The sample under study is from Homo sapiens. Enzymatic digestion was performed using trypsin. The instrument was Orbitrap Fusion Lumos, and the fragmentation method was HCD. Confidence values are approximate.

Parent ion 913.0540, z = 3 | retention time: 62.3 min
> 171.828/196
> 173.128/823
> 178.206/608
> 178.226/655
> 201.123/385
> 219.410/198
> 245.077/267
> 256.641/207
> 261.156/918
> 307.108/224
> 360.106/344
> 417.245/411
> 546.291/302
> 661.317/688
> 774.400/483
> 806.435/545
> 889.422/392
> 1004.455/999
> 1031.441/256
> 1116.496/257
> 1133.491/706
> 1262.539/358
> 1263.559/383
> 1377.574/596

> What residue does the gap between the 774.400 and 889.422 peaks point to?
The distance between the peaks is 115.022, which fits the residue mass of aspartate (D), 115.027.

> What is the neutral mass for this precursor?
M = (m/z − 1.00728) × 3 = 2736.140 Da.

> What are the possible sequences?
SLGK[+114.0429]DGSLEDDEDEEDDLDEGVGGK
Assignment confidence: confident

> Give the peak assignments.
a2 at 173.128, b2 at 201.123, int. ED at 245.077, y3 at 261.156, int. EDD at 360.106, y5 at 417.245, y6 at 546.291, y7 at 661.317, y8 at 774.400, y9 at 889.422, y10 at 1004.455, y11 at 1133.491, y12 at 1262.539, y13 at 1377.574

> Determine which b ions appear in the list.
b2.

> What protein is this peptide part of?
General transcription factor 3C polypeptide 1 (GTF3C1, Q12789), residues 1605 to 1629.

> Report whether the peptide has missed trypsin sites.
Zero.